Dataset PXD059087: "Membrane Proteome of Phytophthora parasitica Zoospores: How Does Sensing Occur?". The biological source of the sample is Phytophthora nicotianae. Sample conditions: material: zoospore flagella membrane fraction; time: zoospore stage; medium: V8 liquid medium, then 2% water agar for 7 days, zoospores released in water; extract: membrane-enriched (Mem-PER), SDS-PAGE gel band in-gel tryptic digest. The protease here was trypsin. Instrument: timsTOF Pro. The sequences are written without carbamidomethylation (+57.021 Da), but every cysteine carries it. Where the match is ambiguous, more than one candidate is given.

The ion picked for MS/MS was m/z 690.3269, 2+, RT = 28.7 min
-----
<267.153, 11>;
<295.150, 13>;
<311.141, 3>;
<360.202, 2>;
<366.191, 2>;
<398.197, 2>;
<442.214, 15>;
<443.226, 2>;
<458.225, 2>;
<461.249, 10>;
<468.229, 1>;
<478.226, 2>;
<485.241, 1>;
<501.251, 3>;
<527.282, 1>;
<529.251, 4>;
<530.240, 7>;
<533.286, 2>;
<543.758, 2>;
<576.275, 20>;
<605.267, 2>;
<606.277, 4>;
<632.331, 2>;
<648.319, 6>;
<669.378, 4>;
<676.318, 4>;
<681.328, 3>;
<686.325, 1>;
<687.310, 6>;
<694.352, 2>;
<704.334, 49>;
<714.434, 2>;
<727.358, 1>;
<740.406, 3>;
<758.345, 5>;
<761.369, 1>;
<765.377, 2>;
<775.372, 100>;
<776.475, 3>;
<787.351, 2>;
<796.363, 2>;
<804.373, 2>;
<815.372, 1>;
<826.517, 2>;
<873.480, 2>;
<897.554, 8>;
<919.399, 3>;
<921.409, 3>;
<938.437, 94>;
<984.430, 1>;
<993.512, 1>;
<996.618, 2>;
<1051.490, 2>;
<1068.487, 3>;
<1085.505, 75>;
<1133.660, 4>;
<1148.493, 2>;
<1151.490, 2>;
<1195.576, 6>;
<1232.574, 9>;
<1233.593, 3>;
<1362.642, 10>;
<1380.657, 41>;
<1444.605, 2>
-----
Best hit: FFFYAQDTQGR, 0.99
Bonds covered: 8 of 10; Neutral mass: 1378.639 Da; Order not fixed by the main ion series: Q9-R11
Peak identities:
267.153	a2
311.141	int FY
360.202	y3
442.214	b3
461.249	y4
576.275	y5
648.319	a5
676.318	b5
686.325	y6-H2O
687.310	y6-NH3
704.334	y6
758.345	y7-NH3
775.372	y7
787.351	b6-NH3
804.373	b6
919.399	b7
921.409	y8-NH3
938.437	y8
1068.487	y9-NH3
1085.505	y9
1232.574	y10